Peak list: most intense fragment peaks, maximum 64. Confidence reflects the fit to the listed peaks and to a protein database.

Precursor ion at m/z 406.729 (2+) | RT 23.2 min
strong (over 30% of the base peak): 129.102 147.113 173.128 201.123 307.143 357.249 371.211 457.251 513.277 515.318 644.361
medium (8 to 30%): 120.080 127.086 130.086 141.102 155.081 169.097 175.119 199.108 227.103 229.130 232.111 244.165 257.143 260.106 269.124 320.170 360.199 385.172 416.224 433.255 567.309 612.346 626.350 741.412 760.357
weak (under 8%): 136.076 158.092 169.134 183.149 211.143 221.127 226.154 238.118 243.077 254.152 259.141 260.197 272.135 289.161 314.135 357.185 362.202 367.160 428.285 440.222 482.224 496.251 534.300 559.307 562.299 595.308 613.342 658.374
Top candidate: APESAPLK
Certainty: very strong
Theoretical neutral mass: 811.4440 Da | Explained intensity: 50% | Cleavages seen: 7 of 7 | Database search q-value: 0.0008 | Order not fixed by the main ion series: none
Ion assignments:
147.113 → y1
260.197 → y2
357.249 → y3
428.285 → y4
515.318 → y5
644.361 → y6
741.412 → y7
371.211 → y7^2
169.097 → b2
385.172 → b4
129.102 → y1-18
130.086 → y1-17
626.350 → y6-18
362.202 → y7-18^2
367.160 → b4-18
141.102 → a2
183.149 → int PL-28
199.108 → int PE-28
211.143 → int PL
227.103 → int PE
314.135 → int PES
482.224 → int PESAP
595.308 → int PESAPL

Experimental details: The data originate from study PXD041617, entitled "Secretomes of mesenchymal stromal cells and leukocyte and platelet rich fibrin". The biological source of the sample is Homo sapiens. Peptides were produced with trypsin as the protease. Recorded with HCD fragmentation (instrument: LTQ Orbitrap Elite).